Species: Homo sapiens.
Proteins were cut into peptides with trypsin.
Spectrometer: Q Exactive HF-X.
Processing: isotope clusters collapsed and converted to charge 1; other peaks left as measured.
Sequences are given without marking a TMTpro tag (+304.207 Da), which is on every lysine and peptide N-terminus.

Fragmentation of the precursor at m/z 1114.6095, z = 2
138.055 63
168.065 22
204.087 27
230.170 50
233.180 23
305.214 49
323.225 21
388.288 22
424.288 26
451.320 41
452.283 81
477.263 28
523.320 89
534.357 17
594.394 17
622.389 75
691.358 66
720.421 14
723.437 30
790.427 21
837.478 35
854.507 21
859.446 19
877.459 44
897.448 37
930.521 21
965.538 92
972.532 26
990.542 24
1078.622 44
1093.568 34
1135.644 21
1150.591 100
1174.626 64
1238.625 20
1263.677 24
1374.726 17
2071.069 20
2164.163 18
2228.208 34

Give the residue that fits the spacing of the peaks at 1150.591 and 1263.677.
It works out to 113.086, which fits leucine or isoleucine (L/I) (residue mass 113.084).

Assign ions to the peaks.
intact tag (305.21), a1 (424.29), b1 (452.28), b2 (523.32), a3 (594.39), b3 (622.39), b4 (723.44), b5 (837.48), y5 (897.45), b6 (965.54), b7 (1078.62), y7 (1093.57), b8 (1135.64), y8 (1150.59), y9 (1263.68), prec (2228.21)

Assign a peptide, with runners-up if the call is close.
FAVTNQIGPVKEDSD
Probability: 99%

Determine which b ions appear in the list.
b1, b2, b3, b4, b5, b6, b7 and b8.

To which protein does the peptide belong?
Nidogen-2 (NID2, Q14112), residues 742 to 756.